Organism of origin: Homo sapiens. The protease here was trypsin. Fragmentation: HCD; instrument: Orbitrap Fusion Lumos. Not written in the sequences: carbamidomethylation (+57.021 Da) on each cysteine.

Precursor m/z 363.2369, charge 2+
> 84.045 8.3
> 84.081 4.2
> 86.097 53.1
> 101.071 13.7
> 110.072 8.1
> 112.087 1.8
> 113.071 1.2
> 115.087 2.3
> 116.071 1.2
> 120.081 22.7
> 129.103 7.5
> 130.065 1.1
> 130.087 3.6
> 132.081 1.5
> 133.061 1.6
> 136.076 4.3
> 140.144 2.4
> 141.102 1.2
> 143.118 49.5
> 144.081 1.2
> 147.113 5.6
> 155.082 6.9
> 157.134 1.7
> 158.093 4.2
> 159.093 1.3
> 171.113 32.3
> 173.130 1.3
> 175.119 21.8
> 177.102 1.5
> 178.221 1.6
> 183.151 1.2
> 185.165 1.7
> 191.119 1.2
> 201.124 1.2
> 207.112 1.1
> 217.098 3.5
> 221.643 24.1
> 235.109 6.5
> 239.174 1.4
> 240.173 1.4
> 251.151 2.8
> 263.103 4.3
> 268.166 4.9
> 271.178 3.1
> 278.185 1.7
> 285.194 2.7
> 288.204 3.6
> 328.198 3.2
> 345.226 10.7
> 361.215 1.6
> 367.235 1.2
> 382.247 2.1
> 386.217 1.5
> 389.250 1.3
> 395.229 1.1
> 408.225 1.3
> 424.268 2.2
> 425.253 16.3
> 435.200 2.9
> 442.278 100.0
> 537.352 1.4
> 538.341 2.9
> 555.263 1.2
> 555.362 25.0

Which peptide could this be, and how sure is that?
AVIPGLR (very strong)

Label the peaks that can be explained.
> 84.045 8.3 [n/a]
> 84.081 4.2 [n/a]
> 86.097 53.1 [immonium L/I]
> 101.071 13.7 [n/a]
> 110.072 8.1 [n/a]
> 112.087 1.8 [immonium R-NH3]
> 113.071 1.2 [n/a]
> 115.087 2.3 [n/a]
> 116.071 1.2 [n/a]
> 120.081 22.7 [n/a]
> 129.103 7.5 [n/a]
> 130.065 1.1 [n/a]
> 130.087 3.6 [n/a]
> 132.081 1.5 [n/a]
> 133.061 1.6 [n/a]
> 136.076 4.3 [n/a]
> 140.144 2.4 [n/a]
> 141.102 1.2 [n/a]
> 143.118 49.5 [a2]
> 144.081 1.2 [n/a]
> 147.113 5.6 [n/a]
> 155.082 6.9 [int(PG)]
> 157.134 1.7 [n/a]
> 158.093 4.2 [y1-NH3]
> 159.093 1.3 [n/a]
> 171.113 32.3 [b2]
> 173.130 1.3 [n/a]
> 175.119 21.8 [y1]
> 177.102 1.5 [n/a]
> 178.221 1.6 [n/a]
> 183.151 1.2 [n/a]
> 185.165 1.7 [n/a]
> 191.119 1.2 [n/a]
> 201.124 1.2 [n/a]
> 207.112 1.1 [n/a]
> 217.098 3.5 [n/a]
> 221.643 24.1 [y4 2+]
> 235.109 6.5 [n/a]
> 239.174 1.4 [n/a]
> 240.173 1.4 [n/a]
> 251.151 2.8 [n/a]
> 263.103 4.3 [n/a]
> 268.166 4.9 [int(IPG)]
> 271.178 3.1 [y2-NH3]
> 278.185 1.7 [y5 2+]
> 285.194 2.7 [n/a]
> 288.204 3.6 [y2]
> 328.198 3.2 [y3-NH3]
> 345.226 10.7 [y3]
> 361.215 1.6 [n/a]
> 367.235 1.2 [int(VIPG)]
> 382.247 2.1 [n/a]
> 386.217 1.5 [n/a]
> 389.250 1.3 [n/a]
> 395.229 1.1 [n/a]
> 408.225 1.3 [n/a]
> 424.268 2.2 [y4-H2O]
> 425.253 16.3 [y4-NH3]
> 435.200 2.9 [n/a]
> 442.278 100.0 [y4]
> 537.352 1.4 [n/a]
> 538.341 2.9 [y5-NH3]
> 555.263 1.2 [n/a]
> 555.362 25.0 [y5]

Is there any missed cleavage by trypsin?
No site was missed.